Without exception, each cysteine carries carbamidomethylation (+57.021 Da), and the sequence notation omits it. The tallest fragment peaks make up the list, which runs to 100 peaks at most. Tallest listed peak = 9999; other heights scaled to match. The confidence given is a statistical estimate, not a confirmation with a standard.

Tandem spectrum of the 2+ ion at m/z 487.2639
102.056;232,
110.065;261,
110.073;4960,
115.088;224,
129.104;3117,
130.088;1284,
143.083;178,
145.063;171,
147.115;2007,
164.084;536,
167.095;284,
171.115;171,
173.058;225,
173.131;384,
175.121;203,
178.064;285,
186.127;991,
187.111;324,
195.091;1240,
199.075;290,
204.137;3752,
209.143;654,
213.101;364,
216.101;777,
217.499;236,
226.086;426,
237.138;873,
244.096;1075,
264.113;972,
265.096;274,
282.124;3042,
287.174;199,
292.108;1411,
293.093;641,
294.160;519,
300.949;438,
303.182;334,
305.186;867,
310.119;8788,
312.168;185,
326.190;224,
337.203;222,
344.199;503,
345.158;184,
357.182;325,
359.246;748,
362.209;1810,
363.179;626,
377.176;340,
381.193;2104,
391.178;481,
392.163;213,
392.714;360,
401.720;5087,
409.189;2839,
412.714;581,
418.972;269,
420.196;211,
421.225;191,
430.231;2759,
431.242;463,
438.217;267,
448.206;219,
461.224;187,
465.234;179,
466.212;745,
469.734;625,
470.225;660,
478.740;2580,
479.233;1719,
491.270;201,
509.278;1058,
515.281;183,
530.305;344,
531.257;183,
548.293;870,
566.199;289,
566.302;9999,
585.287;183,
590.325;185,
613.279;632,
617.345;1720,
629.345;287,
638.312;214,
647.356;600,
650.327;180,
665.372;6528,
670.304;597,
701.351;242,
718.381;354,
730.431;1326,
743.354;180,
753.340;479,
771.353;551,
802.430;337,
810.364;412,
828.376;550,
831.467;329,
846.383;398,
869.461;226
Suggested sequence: NEISVQGAR [good]
Chemical formula: C39H68N14O15; Bonds covered: 5 of 8; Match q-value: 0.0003; Source protein: UvrABC system protein A (uvrA, A0A2X0SCH9); Taxon: Brochothrix thermosphacta; Order not shown by the fragments: N1-E2, S4-V5, G7-A8
Ions assigned:
m/z 102.056: imm. E
m/z 175.121: y1
m/z 216.101: a2
m/z 226.086: b2-18
m/z 244.096: b2
m/z 303.182: y3
m/z 357.182: b3
m/z 431.242: y4
m/z 617.345: y6
m/z 730.431: y7

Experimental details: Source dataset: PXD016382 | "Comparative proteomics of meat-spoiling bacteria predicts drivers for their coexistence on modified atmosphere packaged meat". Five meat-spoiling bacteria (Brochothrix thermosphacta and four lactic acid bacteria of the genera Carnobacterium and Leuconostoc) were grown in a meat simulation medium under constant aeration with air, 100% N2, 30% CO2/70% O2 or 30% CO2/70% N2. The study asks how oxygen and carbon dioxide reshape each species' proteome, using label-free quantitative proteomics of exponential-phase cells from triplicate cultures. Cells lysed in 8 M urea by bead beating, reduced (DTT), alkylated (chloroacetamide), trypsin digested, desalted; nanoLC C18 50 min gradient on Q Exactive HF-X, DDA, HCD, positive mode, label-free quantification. Sample conditions: material: bacterial cells; medium: meat simulation medium; time: exponential growth phase. Enzymatic digestion was performed using trypsin. Spectra from Q Exactive HF-X, fragmentation method HCD.